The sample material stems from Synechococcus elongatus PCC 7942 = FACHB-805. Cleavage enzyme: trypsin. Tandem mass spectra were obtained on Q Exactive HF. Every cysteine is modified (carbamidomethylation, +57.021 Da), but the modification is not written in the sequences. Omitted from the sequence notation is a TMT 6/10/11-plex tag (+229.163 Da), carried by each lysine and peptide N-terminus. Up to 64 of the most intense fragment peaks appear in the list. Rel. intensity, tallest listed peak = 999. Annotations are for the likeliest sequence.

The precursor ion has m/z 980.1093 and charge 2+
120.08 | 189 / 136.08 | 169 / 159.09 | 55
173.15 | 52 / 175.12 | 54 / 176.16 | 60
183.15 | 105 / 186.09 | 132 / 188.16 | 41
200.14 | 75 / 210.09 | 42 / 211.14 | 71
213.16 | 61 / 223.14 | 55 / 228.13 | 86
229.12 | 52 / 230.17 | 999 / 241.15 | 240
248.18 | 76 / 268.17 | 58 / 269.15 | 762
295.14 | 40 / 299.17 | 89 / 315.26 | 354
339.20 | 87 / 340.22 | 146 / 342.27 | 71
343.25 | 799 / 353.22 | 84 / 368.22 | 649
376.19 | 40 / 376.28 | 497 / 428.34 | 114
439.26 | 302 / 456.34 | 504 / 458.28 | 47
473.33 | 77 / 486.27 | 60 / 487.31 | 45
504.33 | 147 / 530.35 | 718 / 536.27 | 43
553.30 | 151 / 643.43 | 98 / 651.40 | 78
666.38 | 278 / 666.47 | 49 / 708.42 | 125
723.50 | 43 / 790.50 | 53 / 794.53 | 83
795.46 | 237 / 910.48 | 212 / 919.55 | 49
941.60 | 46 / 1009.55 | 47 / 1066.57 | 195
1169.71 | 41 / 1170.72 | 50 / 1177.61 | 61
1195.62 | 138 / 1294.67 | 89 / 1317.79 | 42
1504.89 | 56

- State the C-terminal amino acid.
  It is lysine (K).

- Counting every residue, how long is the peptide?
  Residue count: 14.

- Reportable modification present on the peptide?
  Modifications to report: none.

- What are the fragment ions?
  y1 at 376.28, y3 at 530.35, y4 at 643.43, y5 at 790.50, y6 at 919.55, b1 at 343.25, b2 at 456.34, b4 at 666.47, b5 at 723.50, b6 at 794.53, b7 at 941.60, b9 at 1169.71, a1 at 315.26, a2 at 428.34, internal PIG at 268.17, internal PIGA at 339.20, internal FVE at 376.19, internal PIGAF at 486.27, immonium F at 120.08, tag ion at 230.17, b9 M+1 at 1170.72

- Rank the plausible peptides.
  IIPIGAFVEFLPGK, probability 99%